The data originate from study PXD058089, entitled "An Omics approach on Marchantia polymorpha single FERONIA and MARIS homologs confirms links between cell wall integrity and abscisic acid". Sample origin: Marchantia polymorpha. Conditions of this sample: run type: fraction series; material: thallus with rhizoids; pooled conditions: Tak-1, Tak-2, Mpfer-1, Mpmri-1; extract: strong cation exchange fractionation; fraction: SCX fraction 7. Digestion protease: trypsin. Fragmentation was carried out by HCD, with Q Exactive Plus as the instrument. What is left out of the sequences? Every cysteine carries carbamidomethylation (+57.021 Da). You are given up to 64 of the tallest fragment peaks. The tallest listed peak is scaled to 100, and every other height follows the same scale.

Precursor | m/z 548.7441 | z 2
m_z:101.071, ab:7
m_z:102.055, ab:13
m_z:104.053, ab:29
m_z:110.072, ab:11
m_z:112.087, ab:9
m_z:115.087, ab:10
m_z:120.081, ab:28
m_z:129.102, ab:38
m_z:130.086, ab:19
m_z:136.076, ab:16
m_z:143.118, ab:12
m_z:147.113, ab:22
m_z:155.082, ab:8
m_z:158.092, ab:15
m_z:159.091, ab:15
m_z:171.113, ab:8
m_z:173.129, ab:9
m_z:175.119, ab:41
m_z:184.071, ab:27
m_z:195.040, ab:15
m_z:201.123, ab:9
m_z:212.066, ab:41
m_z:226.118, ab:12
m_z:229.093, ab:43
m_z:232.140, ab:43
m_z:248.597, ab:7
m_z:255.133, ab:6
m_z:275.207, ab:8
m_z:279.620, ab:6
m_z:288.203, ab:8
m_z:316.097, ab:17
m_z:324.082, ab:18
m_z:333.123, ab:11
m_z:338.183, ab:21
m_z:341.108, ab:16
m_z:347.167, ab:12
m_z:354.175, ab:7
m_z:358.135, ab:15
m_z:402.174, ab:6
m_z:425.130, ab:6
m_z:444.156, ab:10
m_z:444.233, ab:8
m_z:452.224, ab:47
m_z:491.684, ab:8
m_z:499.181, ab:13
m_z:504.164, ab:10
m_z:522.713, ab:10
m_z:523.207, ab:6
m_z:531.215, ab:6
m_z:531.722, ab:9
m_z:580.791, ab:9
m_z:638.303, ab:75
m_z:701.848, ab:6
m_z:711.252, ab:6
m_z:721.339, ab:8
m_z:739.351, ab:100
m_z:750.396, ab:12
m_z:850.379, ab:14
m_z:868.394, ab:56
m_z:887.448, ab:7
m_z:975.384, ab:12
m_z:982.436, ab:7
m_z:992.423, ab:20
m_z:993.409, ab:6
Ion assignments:
175.119  y1+
338.183  y2+
452.224  y3+
638.303  y4+
739.351  y5+
868.394  y6+
982.436  y7+
229.093  b2+
358.135  b3+
158.092  y1-NH3+
721.339  y5-H2O+
850.379  y6-H2O+
212.066  b2-NH3+
341.108  b3-NH3+
402.174  internal-TWN
531.215  internal-NETW
102.055  Imm-E
112.087  Imm-R-NH3
136.076  Imm-Y
159.091  Imm-W
Possible identities: {"NNETWNYR": "almost certain"}
Mods: none
Molecular formula: C47H65N15O16
Explained intensity: 50%
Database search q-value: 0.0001
Precursor neutral mass: 1095.474 Da
Order taken from the database: none